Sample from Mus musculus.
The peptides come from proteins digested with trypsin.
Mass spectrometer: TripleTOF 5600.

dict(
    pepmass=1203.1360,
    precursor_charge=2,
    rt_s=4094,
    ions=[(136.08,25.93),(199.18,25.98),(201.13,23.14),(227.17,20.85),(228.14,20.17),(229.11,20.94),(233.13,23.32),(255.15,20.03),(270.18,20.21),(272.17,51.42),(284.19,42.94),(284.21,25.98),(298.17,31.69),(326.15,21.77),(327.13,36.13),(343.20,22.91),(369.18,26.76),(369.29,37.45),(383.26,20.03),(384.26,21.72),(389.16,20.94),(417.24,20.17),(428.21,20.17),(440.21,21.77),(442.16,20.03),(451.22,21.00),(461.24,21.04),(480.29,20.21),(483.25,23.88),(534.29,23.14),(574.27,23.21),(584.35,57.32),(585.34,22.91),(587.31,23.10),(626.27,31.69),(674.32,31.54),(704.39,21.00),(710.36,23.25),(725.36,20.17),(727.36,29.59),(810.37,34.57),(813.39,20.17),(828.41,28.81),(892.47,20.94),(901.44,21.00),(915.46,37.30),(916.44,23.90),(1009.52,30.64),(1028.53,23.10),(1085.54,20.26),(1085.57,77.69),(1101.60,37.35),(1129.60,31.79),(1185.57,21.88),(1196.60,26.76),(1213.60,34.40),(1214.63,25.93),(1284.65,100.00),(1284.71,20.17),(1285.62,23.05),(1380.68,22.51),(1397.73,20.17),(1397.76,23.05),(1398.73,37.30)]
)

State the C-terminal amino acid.
Arginine, written R.

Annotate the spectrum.
| m/z | ion |
|---|---|
| 272.17 | y2 |
| 343.20 | y3 |
| 584.35 | y5 |
| 828.41 | y7 |
| 915.46 | y8 |
| 1028.53 | y9 |
| 1085.57 | y10 |
| 1213.60 | y11 |
| 1284.65 | y12 |
| 1397.73 | y13 |
| 284.19 | b3 |
| 255.15 | y2-NH3 |
| 1196.60 | y11-NH3 |
| 199.18 | a2 |
| 428.21 | DQLA internal |
| 442.16 | DYY internal |
| 136.08 | imm. Y |

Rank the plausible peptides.
ILGLVADYYIAQGLSEDQLAPR 0.99